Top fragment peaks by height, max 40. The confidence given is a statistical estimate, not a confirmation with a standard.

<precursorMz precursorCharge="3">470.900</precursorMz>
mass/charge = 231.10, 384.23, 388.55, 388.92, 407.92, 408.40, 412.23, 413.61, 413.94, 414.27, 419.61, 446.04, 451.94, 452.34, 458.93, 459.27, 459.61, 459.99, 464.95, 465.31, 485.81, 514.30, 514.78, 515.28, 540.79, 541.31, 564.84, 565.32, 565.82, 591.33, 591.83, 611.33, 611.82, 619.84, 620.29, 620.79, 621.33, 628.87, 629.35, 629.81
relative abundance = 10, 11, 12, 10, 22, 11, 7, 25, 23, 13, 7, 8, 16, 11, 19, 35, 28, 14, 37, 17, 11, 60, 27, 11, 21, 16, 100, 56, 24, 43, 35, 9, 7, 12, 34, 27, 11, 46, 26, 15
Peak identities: y7++ = 412.23; y8++ = 485.81; y9++ = 514.30; y10++ = 564.84; y11++ = 628.87; y11+++ = 419.61; b4 = 384.23; prec-H2O+++ = 464.95
Possible identities:
1. GPQTGFTVSHSHR, fairly high
Mods: none
Share of listed intensity explained: 30%
Observed mass: 1409.678 Da
Order taken from the database: G1-P2, T7-R13

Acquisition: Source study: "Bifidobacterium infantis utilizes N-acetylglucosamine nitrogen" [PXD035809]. Organisms in this study: Bifidobacterium longum subsp. infantis and Bifidobacterium longum subsp. infantis ATCC 15697 = JCM 1222 = DSM 20088. Experimental condition: strain: ATCC 15697 (UMA 272); material: cells; medium: modified MRS with L-cysteine 0.03% only; time: mid-exponential phase. The digestion used trypsin. The instrument in this experiment was Orbitrap Fusion. Low-resolution MS/MS; allow 0.5 m/z on fragment masses.